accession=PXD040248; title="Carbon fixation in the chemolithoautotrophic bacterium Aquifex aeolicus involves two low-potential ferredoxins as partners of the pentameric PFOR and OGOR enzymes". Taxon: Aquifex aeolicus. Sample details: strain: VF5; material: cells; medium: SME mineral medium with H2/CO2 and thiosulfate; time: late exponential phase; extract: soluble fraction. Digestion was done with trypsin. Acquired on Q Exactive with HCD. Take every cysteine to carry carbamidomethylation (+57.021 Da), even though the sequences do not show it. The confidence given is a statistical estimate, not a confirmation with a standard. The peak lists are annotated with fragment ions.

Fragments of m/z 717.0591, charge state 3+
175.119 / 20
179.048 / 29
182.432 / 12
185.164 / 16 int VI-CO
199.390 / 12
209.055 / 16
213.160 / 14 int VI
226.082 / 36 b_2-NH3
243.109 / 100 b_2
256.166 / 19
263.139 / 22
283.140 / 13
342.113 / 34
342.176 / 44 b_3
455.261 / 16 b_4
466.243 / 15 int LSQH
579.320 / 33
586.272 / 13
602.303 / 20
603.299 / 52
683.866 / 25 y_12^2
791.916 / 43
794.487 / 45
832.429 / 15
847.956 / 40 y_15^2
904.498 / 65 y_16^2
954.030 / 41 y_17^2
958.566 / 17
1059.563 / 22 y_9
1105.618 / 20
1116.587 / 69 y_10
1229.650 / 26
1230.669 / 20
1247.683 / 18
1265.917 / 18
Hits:
#1 NQVILSQHIGDIENLNTLK | strong
Modifications: none; Molecular formula: C93H157N27O31; Theoretical neutral mass: 2148.1539 Da; Share of listed intensity explained: 49%; Cleavages seen: 6 of 18; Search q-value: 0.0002; Protein: Carbamoyltransferase (hypF, O66902); Species: Aquifex aeolicus; Residues the ladder does not order: N1-Q2, L5-Q7, H8-I9, D11-K19